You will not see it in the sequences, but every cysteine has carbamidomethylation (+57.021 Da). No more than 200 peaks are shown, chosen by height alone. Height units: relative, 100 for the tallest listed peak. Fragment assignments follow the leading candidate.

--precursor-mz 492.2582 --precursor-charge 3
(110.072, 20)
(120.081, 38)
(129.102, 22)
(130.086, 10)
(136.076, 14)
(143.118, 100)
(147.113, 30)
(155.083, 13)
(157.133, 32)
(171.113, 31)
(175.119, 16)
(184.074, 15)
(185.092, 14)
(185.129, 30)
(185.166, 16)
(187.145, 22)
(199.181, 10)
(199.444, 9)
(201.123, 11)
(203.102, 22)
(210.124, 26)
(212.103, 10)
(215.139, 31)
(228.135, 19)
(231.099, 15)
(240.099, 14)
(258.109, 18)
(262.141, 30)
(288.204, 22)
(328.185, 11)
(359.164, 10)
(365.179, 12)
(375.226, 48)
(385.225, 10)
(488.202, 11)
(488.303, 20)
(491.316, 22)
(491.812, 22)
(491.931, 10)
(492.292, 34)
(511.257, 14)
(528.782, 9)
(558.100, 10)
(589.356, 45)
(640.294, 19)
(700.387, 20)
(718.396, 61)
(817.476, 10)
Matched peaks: 147.11: y1 +K, 262.14: y2 +D, 375.23: y3 +L, 488.30: y4 +I, 589.36: y5 +T, 718.40: y6 +E, 817.48: y7 +V, 171.11: b2 +GL, 129.10: y1-H2O, 130.09: y1-NH3, 700.39: y6-H2O, 528.78: y9-H2O^2+, 511.26: b5-H2O, 640.29: b6-H2O, 143.12: a2, 187.15: int LT-CO, 203.10: int TE-CO, 215.14: int LT, 231.10: int TE, 240.10: int EQ-H2O, 258.11: int EQ, 488.20: int TEQE
Rank 1: GLTEQEVETILDK
Certainty: confident, 99%
Theoretical neutral mass: 1473.7563 Da
Precursor mass error: -2.4 ppm
Matched intensity: 57%
Bonds covered: 8 of 12
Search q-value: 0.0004
Neutral mass: 1473.753 Da
Order not shown by the fragments: G1-L2, T3-E6

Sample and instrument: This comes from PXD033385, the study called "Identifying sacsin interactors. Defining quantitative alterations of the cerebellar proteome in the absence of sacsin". Species in the dataset: Homo sapiens and Mus musculus. The sample: strain: C57BL/6; material: cerebellum; genotype: wild type; extract: whole tissue lysate (8 M urea); method: Orbitrap Exploris 480. Digestion enzyme: trypsin. Which fragmentation method? HCD.